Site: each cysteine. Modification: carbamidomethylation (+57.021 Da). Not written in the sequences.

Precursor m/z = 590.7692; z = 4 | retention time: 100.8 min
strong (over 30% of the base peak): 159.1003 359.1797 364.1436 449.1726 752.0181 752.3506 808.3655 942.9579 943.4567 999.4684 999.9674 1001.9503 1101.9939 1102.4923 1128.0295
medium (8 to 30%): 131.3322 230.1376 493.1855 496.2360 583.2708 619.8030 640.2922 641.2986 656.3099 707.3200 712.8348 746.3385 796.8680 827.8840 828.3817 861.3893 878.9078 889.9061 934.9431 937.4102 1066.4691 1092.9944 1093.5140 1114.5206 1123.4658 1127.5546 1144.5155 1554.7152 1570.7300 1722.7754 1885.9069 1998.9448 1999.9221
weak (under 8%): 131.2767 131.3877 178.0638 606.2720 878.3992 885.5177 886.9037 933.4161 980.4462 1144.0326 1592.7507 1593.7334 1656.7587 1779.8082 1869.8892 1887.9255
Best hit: CWELTTEGEEIAREGSHEAR
How sure: near certain, 99%
Close rivals: none in contention
Elemental formula: C97H150N30O37S
Calculated monoisotopic mass: 2359.0499 Da
Error: -0.9 ppm
Bonds covered: 15 of 19
Measured neutral mass: 2359.048 Da
Order not fixed by the main ion series: G8-E9, E10-R13
Ions assigned: 159.1003 (z1), 178.0638 (c1), 230.1376 (z2), 359.1797 (z3), 364.1436 (c2), 493.1855 (c3), 496.2360 (z4), 583.2708 (z5), 606.2720 (c4), 619.8030 (z11++), 640.2922 (z6), 641.2986 (z6+H), 656.3099 (y6), 707.3200 (c5), 712.8348 (z13++), 796.8680 (c13++), 808.3655 (c6), 827.8840 (z15++), 828.3817 (z15++ M+1), 861.3893 (c14++), 878.3992 (z16++), 878.9078 (z16++ M+1), 889.9061 (c15++), 933.4161 (c16++), 934.9431 (z17++), 937.4102 (c7), 999.4684 (z18++), 999.9674 (z18++ M+1), 1001.9503 (c17++), 1066.4691 (c18++), 1101.9939 (c19++), 1102.4923 (c19++ M+1), 1123.4658 (c9), 1554.7152 (z14+H), 1592.7507 (c13), 1869.8892 (z17+H), 1998.9448 (z18+H)

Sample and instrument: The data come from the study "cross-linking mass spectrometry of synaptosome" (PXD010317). This one is from Mus musculus. Experimental condition: run type: fraction series; strain: C57BL/6; material: hippocampus; extract: synaptosome fraction; treatment: DSSO cross-linking; fraction: SCX fraction 19. The digest was prepared with trypsin. Measured on LTQ Orbitrap Elite (ETD).